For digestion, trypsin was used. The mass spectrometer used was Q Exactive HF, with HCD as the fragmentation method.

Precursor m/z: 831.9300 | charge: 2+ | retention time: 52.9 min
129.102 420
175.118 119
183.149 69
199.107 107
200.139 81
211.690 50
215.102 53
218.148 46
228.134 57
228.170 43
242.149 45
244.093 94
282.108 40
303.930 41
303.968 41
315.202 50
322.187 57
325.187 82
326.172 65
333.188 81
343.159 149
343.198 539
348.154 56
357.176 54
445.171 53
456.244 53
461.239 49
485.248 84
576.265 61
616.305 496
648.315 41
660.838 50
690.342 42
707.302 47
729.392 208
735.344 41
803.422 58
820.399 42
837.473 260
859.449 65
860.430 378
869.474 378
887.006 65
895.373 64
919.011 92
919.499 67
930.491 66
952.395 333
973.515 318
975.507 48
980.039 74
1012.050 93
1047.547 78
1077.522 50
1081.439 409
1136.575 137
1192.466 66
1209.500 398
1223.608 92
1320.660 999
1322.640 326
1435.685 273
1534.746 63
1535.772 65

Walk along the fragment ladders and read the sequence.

The neutral mass of the precursor (m/z 831.9300, 2+) is 1661.845 Da.

The y series goes from the C-terminus, and its starting value is water plus a proton (19.018):
y1 175.118: +156.100 = R
y3 333.188: +158.070 = perhaps A + S, or G + T (order unknown)
y(n) 616.305: +283.117 = perhaps P + W (order unknown)
y(n) 729.392: +113.087 = L/I
y(n) 860.430: +131.038 = M
y(n) 973.515: +113.085 = L/I
y(n) 1136.575: +163.060 = Y
y(n) 1223.608: +87.033 = S
y(n) 1320.660: +97.052 = P
y(n) 1435.685: +115.025 = D
y(n) 1534.746: +99.061 = V
MH+ exceeds the last y ion by 128.11, corresponding to K

b series | from N-terminus | start H+ (1.007):
b2 228.170: +227.163 = perhaps K + V (order unknown)
b3 343.198: +115.028 = D
b(n) 690.342: +347.144 = a gap, not read here
b(n) 803.422: +113.080 = L/I
b(n) 1047.547: +244.125 = perhaps F + P, or L/I + M (order unknown)

Result: KVDPSYLML[283.117][158.070]R, incomplete where a mass is shown. Mass does not tell L from I, so L stands for either.

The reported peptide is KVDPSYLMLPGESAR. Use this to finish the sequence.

PGE weighs 283.117, for the gap of 283.117.
SA weighs 158.069, for the gap of 158.070.
The peptide's calculated mass is 1661.845 Da.

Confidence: 99%
Marked peaks:
- y12, 1320.660
- b3, 343.198
- y6, 616.305
- y8, 860.430
- y9, 973.515
- y13, 1435.685
- y7, 729.392
- y10, 1136.575
- y1, 175.118
- y11, 1223.608
- b3-H2O, 325.187
- y3, 333.188
- b9, 1047.547
- b3-NH3, 326.172
- y14, 1534.746
- b7, 803.422
- internal PSY, 348.154
- internal VD, 215.102
- a3, 315.202
- y12++, 660.838
- internal PSYL, 461.239
- b2, 228.170
- b6, 690.342